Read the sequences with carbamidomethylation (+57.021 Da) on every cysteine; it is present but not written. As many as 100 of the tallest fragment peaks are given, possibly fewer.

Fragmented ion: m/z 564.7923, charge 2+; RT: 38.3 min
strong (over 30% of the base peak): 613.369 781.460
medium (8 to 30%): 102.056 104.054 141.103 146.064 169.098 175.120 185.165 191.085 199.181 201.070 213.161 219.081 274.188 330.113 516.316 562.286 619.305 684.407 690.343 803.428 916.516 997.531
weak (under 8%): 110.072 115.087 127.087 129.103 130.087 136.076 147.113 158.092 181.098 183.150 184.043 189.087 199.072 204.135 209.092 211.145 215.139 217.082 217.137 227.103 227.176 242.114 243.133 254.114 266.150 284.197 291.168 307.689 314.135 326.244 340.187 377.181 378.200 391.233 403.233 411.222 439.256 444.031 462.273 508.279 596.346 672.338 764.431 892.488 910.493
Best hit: MSEPAPLEVR [99%]
Chemical formula: C48H81N13O16S
Bond coverage: 9 of 9
Source protein: Flavin-dependent thymidylate synthase (thyX, A0AA87NT72)
Residues the ladder does not order: none
Explained peaks: 781.460 (y7), 613.369 (y5), 104.054 (imm(M)), 201.070 (b2-H2O), 274.188 (y2), 684.407 (y6), 102.056 (imm(E)), 141.103 (internal-PA-CO), 175.120 (y1), 330.113 (b3-H2O), 169.098 (internal-PA), 997.531 (y9), 191.085 (a2), 516.316 (y4), 219.081 (b2), 403.233 (y3), 340.187 (internal-PLE), 596.346 (y5-NH3), 183.150 (internal-PL-CO), 211.145 (internal-PL), 199.072 (internal-SE-H2O), 892.488 (y8-H2O), 764.431 (y7-NH3), 439.256 (internal-PLEV), 158.092 (y1-NH3), 215.139 (internal-LE-CO), 217.082 (internal-SE), 209.092 (internal-EP-H2O), 508.279 (internal-PAPLE), 411.222 (internal-APLE), 189.087 (internal-SE-CO), 314.135 (internal-SEP), 243.133 (internal-LE), 391.233 (y7^2+), 266.150 (internal-PAP), 227.103 (internal-EP)

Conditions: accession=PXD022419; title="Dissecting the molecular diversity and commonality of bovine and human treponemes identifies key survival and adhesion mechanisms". Recorded for this sample: material: cell pellet. Digestion of the proteins employed trypsin. Spectra were acquired on Q Exactive.